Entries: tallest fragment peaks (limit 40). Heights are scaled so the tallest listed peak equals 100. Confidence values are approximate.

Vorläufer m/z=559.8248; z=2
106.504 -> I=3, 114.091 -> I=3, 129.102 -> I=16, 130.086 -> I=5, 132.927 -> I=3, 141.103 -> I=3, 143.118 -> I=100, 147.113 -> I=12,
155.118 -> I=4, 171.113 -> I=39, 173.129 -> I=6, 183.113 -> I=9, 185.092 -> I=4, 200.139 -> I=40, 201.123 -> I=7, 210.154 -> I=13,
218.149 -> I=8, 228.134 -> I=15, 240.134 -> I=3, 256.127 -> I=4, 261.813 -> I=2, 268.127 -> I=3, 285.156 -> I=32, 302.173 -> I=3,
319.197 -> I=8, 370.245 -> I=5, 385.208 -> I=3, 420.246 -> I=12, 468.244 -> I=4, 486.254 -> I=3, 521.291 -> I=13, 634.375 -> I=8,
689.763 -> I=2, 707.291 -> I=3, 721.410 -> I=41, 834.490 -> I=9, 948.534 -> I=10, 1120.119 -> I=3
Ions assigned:
* 129.102 = y1-H2O
* 130.086 = y1-NH3
* 143.118 = a2
* 147.113 = y1
* 171.113 = b2
* 200.139 = y2-H2O
* 201.123 = y2-NH3
* 218.149 = y2
* 228.134 = LN internal
* 268.127 = b3-NH3
* 285.156 = b3
* 302.173 = y3-NH3
* 319.197 = y3
* 420.246 = y4
* 468.244 = b5-NH3
* 521.291 = y5
* 634.375 = y6
* 721.410 = y7
* 834.490 = y8
* 948.534 = y9
Top hit: GLNISITTTAK
How sure: 99%
Theoretical neutral mass: 1117.6343 Da
Taxon: Cupriavidus necator
Precursor neutral mass: 1117.635 Da
Stretches of unproven order: G1-L2

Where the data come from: The sample was sourced from Cupriavidus necator H16. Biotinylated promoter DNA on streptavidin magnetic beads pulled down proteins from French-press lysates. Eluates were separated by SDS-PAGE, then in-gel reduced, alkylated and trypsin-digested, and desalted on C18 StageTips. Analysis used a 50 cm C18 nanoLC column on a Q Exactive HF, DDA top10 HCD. The sample: strain: Re2058/pCB113 (derived from H16); material: promoter pull-down eluate from crude protein extract; medium: mineral salts medium with canola oil and urea; treatment: promoter DNA pull-down. The protease used was trypsin. Note that the instrument was Q Exactive HF. Note that fragments of known charge are reported as if singly charged.